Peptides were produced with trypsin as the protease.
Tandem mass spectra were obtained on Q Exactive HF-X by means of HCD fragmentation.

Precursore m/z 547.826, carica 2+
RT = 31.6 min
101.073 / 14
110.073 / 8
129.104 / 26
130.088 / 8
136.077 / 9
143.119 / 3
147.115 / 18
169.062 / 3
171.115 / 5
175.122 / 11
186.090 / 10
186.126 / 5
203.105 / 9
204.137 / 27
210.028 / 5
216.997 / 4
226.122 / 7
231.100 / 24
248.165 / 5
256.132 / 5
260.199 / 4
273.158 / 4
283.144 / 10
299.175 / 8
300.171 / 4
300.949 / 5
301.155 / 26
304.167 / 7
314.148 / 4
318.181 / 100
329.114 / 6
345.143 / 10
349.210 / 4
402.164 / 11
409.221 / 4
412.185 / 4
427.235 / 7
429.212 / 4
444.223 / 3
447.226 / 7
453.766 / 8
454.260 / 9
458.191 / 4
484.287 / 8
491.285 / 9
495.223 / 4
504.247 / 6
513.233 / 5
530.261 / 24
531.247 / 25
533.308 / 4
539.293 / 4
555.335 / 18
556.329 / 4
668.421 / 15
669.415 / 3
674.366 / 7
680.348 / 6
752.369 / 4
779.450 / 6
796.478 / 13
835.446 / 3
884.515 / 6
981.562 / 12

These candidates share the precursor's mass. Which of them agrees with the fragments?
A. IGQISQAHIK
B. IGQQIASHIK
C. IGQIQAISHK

B
The number of matched b and y ions is 8 for A, 12 for B and 8 for C.

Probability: 0.99
Fragment annotation:
147.115: y1
260.199: y2
484.287: y4
555.335: y5
668.421: y6
796.478: y7
981.562: y9
491.285: y9(2+)
171.115: b2
299.175: b3
427.235: b4
835.446: b8
129.104: y1-H2O
130.088: y1-NH3
779.450: y7-NH3
453.766: y8-H2O(2+)
454.260: y8-NH3(2+)
409.221: b4-H2O
143.119: a2
314.148: int. GQQ
101.073: immonium Q
110.073: immonium H